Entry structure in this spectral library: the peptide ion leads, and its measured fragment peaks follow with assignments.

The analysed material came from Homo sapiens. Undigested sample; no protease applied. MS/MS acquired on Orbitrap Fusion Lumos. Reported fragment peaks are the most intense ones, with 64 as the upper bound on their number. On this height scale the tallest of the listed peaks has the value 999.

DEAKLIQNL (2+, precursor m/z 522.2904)
104.071 72
106.050 111
110.072 131
120.081 183
122.082 77
129.103 999
132.102 124 y1
136.076 268
157.061 88
178.154 85
183.113 98
184.074 79
193.098 118
199.072 62
200.140 115
201.124 224
203.103 56
211.109 75
212.093 63
217.083 341 a2
226.156 58
229.119 198 y2-17
244.094 61
245.078 378 b2
246.146 208 y2
294.146 55
316.115 74 b3
356.194 76 y3-18
357.178 52 y3-17
371.241 56
374.205 56 y3
381.192 49
444.210 67 b4
486.272 52
489.247 101
504.201 74
504.282 102
524.332 52
537.341 51
539.285 126 b5-18
554.368 92
557.295 287 b5
595.406 94
617.158 57
652.369 72 b6-18
668.328 53
669.396 116
670.380 466 b6
682.509 78
695.954 68
699.386 385
716.398 52
728.470 74 y6
780.432 57 b7-18
781.415 61 b7-17
782.481 127 y7-17
798.439 387 b7
799.508 263 y7
814.413 94
895.456 75 b8-17
912.482 86 b8
913.467 622
1265.674 80
1415.208 92
Conf.: confident

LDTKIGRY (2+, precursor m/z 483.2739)
104.071 22
110.072 28
120.081 84
129.103 400
136.076 23 imm(Y)
173.093 14
178.153 49
182.082 12 y1
183.113 29
183.150 14
188.104 15
201.124 50 a2
213.124 26
217.083 17 int(DT)
226.156 18
229.119 106 b2
230.151 81 int(TK)
232.141 12
243.155 29
287.688 19
327.167 16
330.167 24 b3
362.138 15
362.161 23
371.241 14
395.205 194 y3
423.273 17
440.170 32
458.263 16 b4
463.550 15
465.226 24
503.301 14
506.804 13
508.289 561 y4
509.904 16
512.307 16
527.116 13
548.321 40
548.987 19
571.346 29 b5
574.370 14
577.007 13
606.104 16
606.984 13
618.748 13
619.358 15 y5-17
635.353 62
636.385 295 y5
689.397 16
693.408 13
719.398 20
719.425 68 y6-18
737.434 852 y6
750.382 83
753.392 31
784.470 41 b7
802.480 159
834.452 80 y7-18
852.461 489 y7
861.413 24
902.439 22
947.534 163
965.543 999 precursor
1012.800 25
Conf.: confident

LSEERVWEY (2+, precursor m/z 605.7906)
102.055 46 imm(E)
104.071 31
129.103 72
130.066 69
136.076 156 imm(Y)
159.092 68 imm(W)
163.087 30
165.055 143
173.129 145 a2
178.151 41
182.082 443 y1
187.145 229
201.124 132 b2
215.140 130
247.109 57
293.115 280 y2-18
295.166 66
311.125 35 y2
312.157 44 b3-18
316.131 58 int(WE)
480.179 32
515.757 32
588.260 51
615.312 138 b5
686.386 78 a6
700.344 62
703.272 69
714.382 186 b6
727.330 90
744.356 146
752.377 60 y5
787.377 52
804.320 56
816.357 119
829.388 121
849.436 45
872.466 218 a7
881.420 222 y6
888.533 94
899.396 108
900.459 446 b7
916.420 115
916.530 101
917.410 276
932.474 35
932.511 42
979.422 37
984.483 40
992.451 71 y7-18
993.505 80
996.472 82
997.430 165
1001.510 103 a8
1001.618 135
1010.462 573 y7
1029.500 551 b8
1029.612 42
1045.596 48
1079.480 118 y8-18
1097.492 999 y8
1107.476 63
1193.656 45
1210.691 154
1713.875 34
Conf.: confident

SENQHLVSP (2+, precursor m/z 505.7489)
102.055 23 imm(E)
104.071 41
110.072 61 imm(H)
116.071 922 y1
120.081 58
122.082 29
129.103 281
136.076 23
154.050 18
171.077 29
173.093 35
178.154 51
185.093 58 y2-18
189.088 225 a2
201.088 25
203.103 992 y2
213.124 53
217.083 167 b2
226.156 27
235.120 20
251.151 37 int(HL)
350.220 48 int(HLV)
380.169 48 int(NQH)
384.203 43
385.080 22
419.242 33
437.252 27 int(HLVS)
447.728 20
459.185 45 b4
476.252 26
488.142 21
488.288 23
493.253 117 int(NQHL)
534.269 101
565.892 22
568.249 134 a5
592.322 139
596.245 405 b5
610.485 20
661.344 71
679.355 163
681.335 282 a6
691.319 37 b6-18
692.303 49 b6-17
695.314 18
697.841 36
709.329 921 b6
721.365 24
771.366 35
780.403 321 a7
790.387 59 b7-18
791.373 59 b7-17
794.418 84 y7
796.363 18
799.361 59
808.398 999 b7
809.432 32
860.394 37
867.434 67 a8
877.419 412 b8-18
895.430 564 b8
1009.540 99
1010.514 67
1507.884 34
Conf.: confident